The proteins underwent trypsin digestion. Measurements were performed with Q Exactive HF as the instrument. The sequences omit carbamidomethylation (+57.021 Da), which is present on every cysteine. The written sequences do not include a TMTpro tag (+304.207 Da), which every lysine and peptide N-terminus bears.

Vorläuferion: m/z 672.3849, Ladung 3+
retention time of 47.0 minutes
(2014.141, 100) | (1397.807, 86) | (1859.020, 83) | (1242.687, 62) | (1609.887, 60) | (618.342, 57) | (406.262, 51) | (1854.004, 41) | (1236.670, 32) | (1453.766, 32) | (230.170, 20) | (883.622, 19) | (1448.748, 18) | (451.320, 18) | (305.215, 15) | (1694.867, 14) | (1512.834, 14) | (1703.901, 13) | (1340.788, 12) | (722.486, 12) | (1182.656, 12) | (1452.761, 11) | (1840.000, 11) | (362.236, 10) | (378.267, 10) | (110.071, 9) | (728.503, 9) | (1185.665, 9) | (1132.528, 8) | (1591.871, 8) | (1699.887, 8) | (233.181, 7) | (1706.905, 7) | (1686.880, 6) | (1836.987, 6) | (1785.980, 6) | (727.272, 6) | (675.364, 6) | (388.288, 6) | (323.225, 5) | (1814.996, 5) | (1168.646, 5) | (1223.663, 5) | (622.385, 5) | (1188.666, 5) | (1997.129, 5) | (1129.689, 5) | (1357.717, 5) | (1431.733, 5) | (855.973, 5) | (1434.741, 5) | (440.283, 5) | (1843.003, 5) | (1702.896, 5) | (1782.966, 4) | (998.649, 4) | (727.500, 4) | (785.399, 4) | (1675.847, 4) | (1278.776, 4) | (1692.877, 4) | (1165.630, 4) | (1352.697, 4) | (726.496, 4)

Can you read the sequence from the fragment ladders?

Given a precursor m/z of 672.3849 and a charge of 3+, the neutral mass equals 2014.133 Da.

y series, C-terminal residue first, counted from water plus a proton (19.018):
y1 451.320: +432.302 = K(+304.21)
y2 883.622: +432.302 = K(+304.21)
y3 998.649: +115.027 = D
y4 1129.689: +131.040 = M
y6 1340.788: +211.099 = tentatively N + P, order unknown
y7 1397.807: +57.019 = G
y8 1512.834: +115.027 = a mass that would fit D
y9 1609.887: +97.053 = P
Last y ion to whole peptide (MH+): 405.25 = T with the terminal +304.21

b-ion series, N-terminus onward, starting at 1.007 (a proton):
b1 406.262: +405.255 = T with the terminal +304.21
b3 618.342: +212.080 = tentatively D + P, order unknown
b4 675.364: +57.022 = G
b? 1132.528: +457.164 = residues not identified by this step
Gap between the last b ion and the whole peptide (MH+, less water): 864.60 = a mass that would fit K(+304.21) + K(+304.21)

The steps fix TP(115.027 Da)G(211.099 Da)MDKK, where a mass stands for residues that they leave open.

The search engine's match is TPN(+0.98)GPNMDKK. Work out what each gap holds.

115.027: N(+0.98), 115.027 by calculation
211.099: PN, 211.096 by calculation
The peptide's calculated mass is 2014.134 Da.

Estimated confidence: secure, 98%
Labelled peaks:
  451.32 y1
  883.62 y2
  998.65 y3
  1129.69 y4
  1340.79 y6
  1397.81 y7
  1512.83 y8
  1609.89 y9
  406.26 b1
  618.34 b3
  675.36 b4
  1132.53 b8
  1591.87 y9-H2O
  378.27 a1
  305.22 whole tag